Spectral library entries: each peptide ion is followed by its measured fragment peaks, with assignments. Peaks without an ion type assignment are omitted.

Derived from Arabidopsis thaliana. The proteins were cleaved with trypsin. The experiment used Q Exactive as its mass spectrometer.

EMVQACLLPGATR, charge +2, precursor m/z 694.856
101.0710 133 imm Q
175.1190 98 y1
233.0950 375 a2
243.0790 127 b2-H2O
261.0890 785 b2
276.1620 84 y2
342.1470 157 b3-H2O
360.1600 119 b3
501.2760 999 y5
614.3580 275 y6
727.4430 227 y7
830.4510 639 y8
901.4900 776 y9
1012.5180 111 y10-NH3
1029.5490 567 y10
1128.6071 125 y11
Conf.: secure